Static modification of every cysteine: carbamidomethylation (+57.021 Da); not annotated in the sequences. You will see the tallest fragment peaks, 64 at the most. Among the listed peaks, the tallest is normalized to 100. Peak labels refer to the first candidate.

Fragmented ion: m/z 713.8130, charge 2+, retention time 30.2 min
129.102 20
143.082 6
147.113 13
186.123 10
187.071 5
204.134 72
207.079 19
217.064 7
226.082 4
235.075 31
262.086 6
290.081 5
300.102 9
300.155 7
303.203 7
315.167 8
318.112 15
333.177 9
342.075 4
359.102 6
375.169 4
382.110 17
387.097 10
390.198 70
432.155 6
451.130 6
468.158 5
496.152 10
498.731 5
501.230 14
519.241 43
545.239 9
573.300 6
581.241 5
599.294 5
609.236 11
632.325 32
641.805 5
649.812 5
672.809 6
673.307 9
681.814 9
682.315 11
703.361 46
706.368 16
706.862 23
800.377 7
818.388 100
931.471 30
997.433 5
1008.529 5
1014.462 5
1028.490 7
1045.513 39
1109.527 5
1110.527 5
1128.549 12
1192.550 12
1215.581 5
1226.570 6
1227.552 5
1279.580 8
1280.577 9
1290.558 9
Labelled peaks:
y8	818.388
y2	204.134
y4	390.198
y7	703.361
y5	519.241
y10	1045.513
y6	632.325
b2	235.075
y9	931.471
y1-H2O	129.102
a2	207.079
b3	382.110
b3-CH4SO	318.112
y5-H2O	501.230
y1	147.113
y11	1192.550
y11-CH4SO	1128.549
parent-CH4SO²⁺+i	682.315
b5	609.236
b4	496.152
y2-H2O	186.123
y3	333.177
b5-CH4SO	545.239
parent-CH4SO²⁺	681.814
y12+i	1280.577
y12	1279.580
y3-H2O	315.167
y8-H2O	800.377
int(LDA)	300.155
y10-NH3	1028.490
b2-H2O	217.064
int(M(ox)N)	262.086
b4-CH4SO	432.155
y12-CH4SO	1215.581
a5	581.241
int(DA)	187.071
a4	468.158
int(M(ox)NL)	375.169
Candidates, best first:
1. M(ox)SM(ox)NLDALEGEGK: almost certain, 99%
Modifications: oxidation on M1 and oxidation on M3; Error: -0.1 ppm; Species: Prevotella intermedia; Precursor neutral mass: 1425.611 Da; Order taken from the database: none

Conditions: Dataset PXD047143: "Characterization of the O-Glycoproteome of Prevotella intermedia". Sampled organism(s): Prevotella intermedia ATCC 25611 = DSM 20706. Sample details: strain: ATCC 25611. Proteolytic enzyme: trypsin. Data acquired on Orbitrap Fusion Lumos.